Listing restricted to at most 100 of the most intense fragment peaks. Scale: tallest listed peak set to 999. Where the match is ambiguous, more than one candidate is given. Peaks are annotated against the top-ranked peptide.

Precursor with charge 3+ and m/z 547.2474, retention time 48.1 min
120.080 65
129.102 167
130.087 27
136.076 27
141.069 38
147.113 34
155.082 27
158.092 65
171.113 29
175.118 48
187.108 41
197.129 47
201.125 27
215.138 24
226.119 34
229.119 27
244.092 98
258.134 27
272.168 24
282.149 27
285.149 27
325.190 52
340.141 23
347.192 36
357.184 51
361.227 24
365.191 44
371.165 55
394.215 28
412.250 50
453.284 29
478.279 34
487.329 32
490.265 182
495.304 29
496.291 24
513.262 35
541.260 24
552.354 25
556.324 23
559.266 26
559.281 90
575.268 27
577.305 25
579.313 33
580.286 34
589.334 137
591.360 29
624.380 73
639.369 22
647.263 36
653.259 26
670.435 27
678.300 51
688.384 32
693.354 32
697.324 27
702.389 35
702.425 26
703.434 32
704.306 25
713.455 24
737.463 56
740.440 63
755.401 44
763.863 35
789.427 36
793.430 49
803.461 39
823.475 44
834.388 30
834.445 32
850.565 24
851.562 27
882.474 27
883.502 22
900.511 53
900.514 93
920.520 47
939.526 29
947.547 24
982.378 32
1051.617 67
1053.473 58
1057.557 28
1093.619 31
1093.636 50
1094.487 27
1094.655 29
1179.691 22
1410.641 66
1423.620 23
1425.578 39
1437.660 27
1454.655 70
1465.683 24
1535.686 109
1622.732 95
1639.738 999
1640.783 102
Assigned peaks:
120.080  immonium F
158.092  a2
175.118  y1
559.281  y5
678.300  y12(2+)
755.401  y7
982.378  b9
1454.655  y13
1639.738  parent
Proposed sequence: NAVTQEFGPVPDTAR with a calcium ion in place of two protons (+37.947 Da); the site is not settled [tentative]
Observed mass: 1638.720 Da

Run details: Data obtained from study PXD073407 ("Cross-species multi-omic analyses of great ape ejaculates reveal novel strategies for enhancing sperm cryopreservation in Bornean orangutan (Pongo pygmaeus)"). The study covers Pan troglodytes and Pongo pygmaeus. The sample: material: sperm cells. Protease for the digest: trypsin. Spectra were acquired on Orbitrap Fusion.